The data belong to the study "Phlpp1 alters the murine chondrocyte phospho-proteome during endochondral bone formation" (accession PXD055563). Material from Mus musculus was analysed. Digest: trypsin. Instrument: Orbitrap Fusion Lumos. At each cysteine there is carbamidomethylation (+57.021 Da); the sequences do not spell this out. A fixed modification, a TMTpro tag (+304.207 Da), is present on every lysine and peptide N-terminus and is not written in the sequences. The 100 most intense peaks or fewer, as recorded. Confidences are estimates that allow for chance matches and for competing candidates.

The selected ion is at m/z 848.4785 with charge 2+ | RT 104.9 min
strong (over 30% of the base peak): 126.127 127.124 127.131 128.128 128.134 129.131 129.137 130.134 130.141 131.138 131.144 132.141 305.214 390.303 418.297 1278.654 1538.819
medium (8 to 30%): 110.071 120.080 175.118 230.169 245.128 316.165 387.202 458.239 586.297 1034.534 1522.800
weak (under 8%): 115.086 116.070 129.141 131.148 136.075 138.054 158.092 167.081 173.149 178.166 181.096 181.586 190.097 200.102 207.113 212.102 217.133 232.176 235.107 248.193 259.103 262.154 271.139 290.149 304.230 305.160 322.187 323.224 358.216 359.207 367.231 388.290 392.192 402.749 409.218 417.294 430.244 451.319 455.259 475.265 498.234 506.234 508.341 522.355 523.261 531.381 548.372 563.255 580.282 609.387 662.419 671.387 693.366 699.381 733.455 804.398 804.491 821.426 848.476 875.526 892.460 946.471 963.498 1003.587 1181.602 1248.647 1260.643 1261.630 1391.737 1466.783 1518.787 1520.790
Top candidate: LPFAAAQIGNSFR
Estimated confidence: 99%
Molecular formula: C72[13C]7H123N19[15N]2O20
Monoisotopic mass: 1694.9429 Da
Precursor mass error: -0.3 ppm
Matched intensity: 78%
Bonds covered: 12 of 12
Organism: Mus musculus
Observed mass: 1694.942 Da
Order not fixed by the main ion series: none
Peak labels:
| m/z | ion |
|---|---|
| 120.080 | imm(F) |
| 126.127 | reporter ion |
| 127.124 | reporter ion |
| 127.131 | reporter ion |
| 128.128 | reporter ion |
| 128.134 | reporter ion |
| 129.131 | reporter ion |
| 129.137 | reporter ion |
| 129.141 | reporter ion |
| 130.134 | reporter ion |
| 130.141 | reporter ion |
| 131.138 | reporter ion |
| 131.144 | reporter ion |
| 131.148 | reporter ion |
| 132.141 | reporter ion |
| 158.092 | y1-NH3 |
| 175.118 | y1 |
| 200.102 | internal-AQ |
| 207.113 | internal-SF-CO |
| 217.133 | internal-PF-CO |
| 235.107 | internal-SF |
| 245.128 | internal-PF |
| 259.103 | internal-GNS |
| 271.139 | internal-AAQ |
| 290.149 | internal-FAA |
| 305.160 | y2-NH3 |
| 305.214 | tag ion |
| 316.165 | internal-PFA |
| 322.187 | y2 |
| 387.202 | internal-PFAA |
| 390.303 | a1 |
| 392.192 | y3-NH3 |
| 409.218 | y3 |
| 418.297 | b1 |
| 458.239 | internal-PFAAA |
| 506.234 | y4-NH3 |
| 523.261 | y4 |
| 563.255 | y5-NH3 |
| 580.282 | y5 |
| 586.297 | internal-PFAAAQ |
| 662.419 | b3 |
| 693.366 | y6 |
| 733.455 | b4 |
| 804.398 | y7-NH3 |
| 804.491 | b5 |
| 821.426 | y7 |
| 848.476 | p++ |
| 875.526 | b6 |
| 892.460 | y8 |
| 946.471 | y9-NH3 |
| 963.498 | y9 |
| 1003.587 | b7 |
| 1034.534 | y10 |
| 1181.602 | y11 |
| 1260.643 | y12-H2O |
| 1261.630 | y12-NH3 |
| 1278.654 | y12 |